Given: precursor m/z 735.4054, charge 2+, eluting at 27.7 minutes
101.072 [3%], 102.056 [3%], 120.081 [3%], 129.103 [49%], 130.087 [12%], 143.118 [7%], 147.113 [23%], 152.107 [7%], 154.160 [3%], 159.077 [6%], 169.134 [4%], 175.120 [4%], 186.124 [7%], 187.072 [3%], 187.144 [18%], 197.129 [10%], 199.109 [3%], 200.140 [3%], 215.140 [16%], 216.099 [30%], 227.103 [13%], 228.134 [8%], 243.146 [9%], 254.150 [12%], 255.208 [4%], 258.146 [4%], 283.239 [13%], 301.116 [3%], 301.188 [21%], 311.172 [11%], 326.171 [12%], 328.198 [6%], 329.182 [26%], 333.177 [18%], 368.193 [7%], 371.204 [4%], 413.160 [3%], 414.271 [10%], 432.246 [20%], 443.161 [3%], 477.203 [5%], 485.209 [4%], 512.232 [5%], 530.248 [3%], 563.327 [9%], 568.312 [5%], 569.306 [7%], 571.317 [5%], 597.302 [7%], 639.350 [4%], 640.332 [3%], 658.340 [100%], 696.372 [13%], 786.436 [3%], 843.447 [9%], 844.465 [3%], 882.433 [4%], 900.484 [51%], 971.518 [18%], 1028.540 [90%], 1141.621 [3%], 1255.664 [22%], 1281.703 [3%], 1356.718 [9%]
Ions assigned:
  147.113 y1
  333.177 y3
  432.246 y4
  658.340 y6
  786.436 y7
  900.484 y9
  971.518 y10
  1028.540 y11
  1141.621 y12
  571.317 y12^2
  1255.664 y14
  1356.718 y15
  215.140 b2
  329.182 b4
  129.103 y1-H2O
  130.087 y1-NH3
  258.146 y2-H2O
  640.332 y6-H2O
  197.129 b2-H2O
  254.150 b3-H2O
  311.172 b4-H2O
  187.144 a2
  301.188 a4
  159.077 internal TG
  186.124 internal GK
  187.072 internal GE
  199.109 internal PE-CO
  216.099 internal TGG
  227.103 internal PE
  228.134 internal GGL
  243.146 internal GGK
  326.171 internal PEV
  512.232 internal PEVGE
  102.056 imm(E)
Putative IDs: {"LTGGLGAGGKPEVGEK": "99%"}
Modifications: none
Theoretical neutral mass: 1468.7886 Da
Bond coverage: 11 of 15
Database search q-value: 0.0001
Stretches of unproven order: P11-E12, G14-E15

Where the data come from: Recorded for this sample: organism: Treponema sp. T19; material: cell pellet. The proteins underwent trypsin digestion. The measurements were made on Q Exactive.